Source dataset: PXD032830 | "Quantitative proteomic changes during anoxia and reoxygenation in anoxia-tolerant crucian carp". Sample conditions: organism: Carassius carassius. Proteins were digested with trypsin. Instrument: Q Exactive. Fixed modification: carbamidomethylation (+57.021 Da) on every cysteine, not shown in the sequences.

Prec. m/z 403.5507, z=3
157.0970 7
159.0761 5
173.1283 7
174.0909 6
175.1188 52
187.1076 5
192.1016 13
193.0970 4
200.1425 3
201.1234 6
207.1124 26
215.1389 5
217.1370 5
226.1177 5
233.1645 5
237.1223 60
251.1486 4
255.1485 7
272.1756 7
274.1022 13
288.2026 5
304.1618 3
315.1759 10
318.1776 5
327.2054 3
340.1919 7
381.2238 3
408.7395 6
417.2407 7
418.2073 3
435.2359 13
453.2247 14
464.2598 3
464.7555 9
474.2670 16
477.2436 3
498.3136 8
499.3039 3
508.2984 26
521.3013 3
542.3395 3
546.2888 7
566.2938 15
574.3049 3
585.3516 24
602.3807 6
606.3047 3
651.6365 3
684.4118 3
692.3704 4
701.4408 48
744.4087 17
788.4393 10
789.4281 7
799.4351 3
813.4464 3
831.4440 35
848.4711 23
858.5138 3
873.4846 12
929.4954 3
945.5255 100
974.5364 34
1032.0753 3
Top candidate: AYTGDVSALRR (prob. 0.99)
Chemical formula: C51H85N17O17
Bond coverage: 6 of 10
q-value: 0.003
Observed mass: 1207.630 Da
Specificity: one end was not made by the enzyme
Labelled peaks:
  175.1188 y1 +R
  602.3807 y5
  701.4408 y6 +V
  408.7395 y7^2 +D
  873.4846 y8 +G
  974.5364 y9 +T
  498.3136 y4-17
  585.3516 y5-17
  684.4118 y6-17
  799.4351 y7-17
  207.1124 a2
  274.1022 internal TGD